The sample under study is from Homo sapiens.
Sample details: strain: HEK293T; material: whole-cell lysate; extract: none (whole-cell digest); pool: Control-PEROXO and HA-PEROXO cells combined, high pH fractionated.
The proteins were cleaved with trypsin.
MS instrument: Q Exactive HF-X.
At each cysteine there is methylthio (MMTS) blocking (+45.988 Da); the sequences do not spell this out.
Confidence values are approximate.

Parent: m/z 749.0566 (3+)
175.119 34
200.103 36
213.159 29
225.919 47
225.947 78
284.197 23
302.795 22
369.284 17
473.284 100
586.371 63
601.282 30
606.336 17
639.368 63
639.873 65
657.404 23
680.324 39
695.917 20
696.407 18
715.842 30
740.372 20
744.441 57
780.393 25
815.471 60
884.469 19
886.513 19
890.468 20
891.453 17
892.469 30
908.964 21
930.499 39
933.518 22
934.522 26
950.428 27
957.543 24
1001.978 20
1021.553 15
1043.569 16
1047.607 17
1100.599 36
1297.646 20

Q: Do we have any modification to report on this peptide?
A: None.

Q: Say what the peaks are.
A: 175.119 = y1+, 200.103 = internal-QA, 213.159 = b2+, 473.284 = y5+, 586.371 = y6+, 601.282 = b6+, 639.368 = y14-H2O++, 639.873 = y14-NH3++, 657.404 = y7+, 744.441 = y8+, 815.471 = y9+, 886.513 = y10+, 950.428 = b9+, 957.543 = y11+

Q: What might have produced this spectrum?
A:
- LVCPAAYGEPLQAAASALGAAVR (confidence 99%)